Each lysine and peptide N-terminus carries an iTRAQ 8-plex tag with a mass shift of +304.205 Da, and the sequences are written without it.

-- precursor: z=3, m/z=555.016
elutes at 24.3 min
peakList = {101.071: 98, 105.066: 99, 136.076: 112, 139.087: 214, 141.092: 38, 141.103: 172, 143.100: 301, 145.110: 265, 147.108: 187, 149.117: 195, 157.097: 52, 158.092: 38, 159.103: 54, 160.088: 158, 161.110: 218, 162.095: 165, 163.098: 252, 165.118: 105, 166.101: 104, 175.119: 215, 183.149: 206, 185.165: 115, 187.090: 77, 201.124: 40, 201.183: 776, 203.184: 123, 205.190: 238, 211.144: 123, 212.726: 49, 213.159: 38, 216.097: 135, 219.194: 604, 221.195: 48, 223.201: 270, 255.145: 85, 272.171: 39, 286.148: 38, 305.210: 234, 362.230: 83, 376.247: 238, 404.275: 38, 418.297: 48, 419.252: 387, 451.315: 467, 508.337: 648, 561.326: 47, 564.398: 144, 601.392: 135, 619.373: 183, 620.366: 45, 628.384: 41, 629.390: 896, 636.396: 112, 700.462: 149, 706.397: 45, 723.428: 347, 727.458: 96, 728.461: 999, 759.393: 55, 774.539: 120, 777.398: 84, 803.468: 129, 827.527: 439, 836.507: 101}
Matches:
- GGPLVVISQGK - 0.99
Modified residues: only the fixed ones
Calculated mass: 1662.0290 Da
Explained intensity: 43%
Ions assigned: 728.46 = b5+ | 629.39 = b4+ | 508.34 = y2+ | 451.32 = y1+ | 827.53 = b6+ | 419.25 = b2+ | 723.43 = y4+ | 305.21 = cleaved tag | 619.37 = y3-NH3+ | 700.46 = a5+ | 601.39 = a4+ | 636.40 = y3+ | 836.51 = y5+ | 101.07 = Q immonium | 362.23 = b1+ | 706.40 = y4-NH3+

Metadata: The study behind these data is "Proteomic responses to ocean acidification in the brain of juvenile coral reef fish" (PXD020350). Taxon: Acanthochromis polyacanthus. Sample conditions: material: whole brain; time: juvenile, 5 weeks old; extract: protein, tryptic peptides, SCX fractionated; mixed channels: control and elevated CO2 (short-term, long-term, inter-generational) for sensitive and tolerant parental phenotypes. Digestion was done with trypsin. Measured on Q Exactive HF.